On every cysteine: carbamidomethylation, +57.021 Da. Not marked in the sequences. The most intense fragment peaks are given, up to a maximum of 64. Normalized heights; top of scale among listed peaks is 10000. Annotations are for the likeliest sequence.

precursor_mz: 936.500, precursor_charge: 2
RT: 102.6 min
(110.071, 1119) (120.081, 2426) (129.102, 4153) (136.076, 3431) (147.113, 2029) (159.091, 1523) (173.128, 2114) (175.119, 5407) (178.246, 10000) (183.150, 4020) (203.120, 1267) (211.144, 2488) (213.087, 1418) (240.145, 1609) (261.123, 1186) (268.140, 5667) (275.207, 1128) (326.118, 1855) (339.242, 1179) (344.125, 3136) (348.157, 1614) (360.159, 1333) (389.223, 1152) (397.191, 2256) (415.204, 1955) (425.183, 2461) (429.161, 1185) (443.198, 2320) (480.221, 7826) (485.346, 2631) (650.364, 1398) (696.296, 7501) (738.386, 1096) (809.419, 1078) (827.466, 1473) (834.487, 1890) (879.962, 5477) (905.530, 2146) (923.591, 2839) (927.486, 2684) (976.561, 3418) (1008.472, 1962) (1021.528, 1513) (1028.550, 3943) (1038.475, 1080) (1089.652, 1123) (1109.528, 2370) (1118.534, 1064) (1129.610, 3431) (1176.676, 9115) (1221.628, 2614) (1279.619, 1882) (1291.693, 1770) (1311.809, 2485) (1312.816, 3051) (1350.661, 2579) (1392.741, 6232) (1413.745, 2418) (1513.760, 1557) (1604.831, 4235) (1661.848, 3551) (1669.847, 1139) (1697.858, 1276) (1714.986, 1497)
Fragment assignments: 129.102: y1-H2O | 136.076: imm Y | 147.113: y1 | 159.091: imm W | 183.150: a2 | 211.144: b2 | 738.386: y5 | 809.419: y6 | 879.962: y15(2+) | 927.486: prec-H2O(2+) | 1221.628: y10 | 1350.661: y11 | 1661.848: y14
Call: LPPTIEGNLQAWEYLK, probability 0.90
PTMs: none | Elemental formula: C88H134N20O25 | Bond coverage: 7 of 15 | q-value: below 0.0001 | Measured neutral mass: 1870.985 Da
Probably mixed in: MVEVGNITPAISLEGWR, charge 2, m/z 936.49; its peaks: 175.119: y1 | 360.159: b3 | 1028.550: y9 | 1413.745: y13 | 1697.858: b16

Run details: The analysed material came from Moorella thermoacetica ATCC 39073. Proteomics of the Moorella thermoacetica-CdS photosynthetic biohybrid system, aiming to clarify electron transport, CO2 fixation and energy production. Proteins extracted with 1% SDS and 8 M urea, sonicated, trypsin digested, C18 spin column cleanup; EASY-nano-LC 1200 coupled to Orbitrap Fusion Lumos, DDA, label-free. Recorded for this sample: strain: ATCC 39073. The digestion used trypsin. How were the spectra acquired? On Orbitrap Fusion Lumos, using HCD.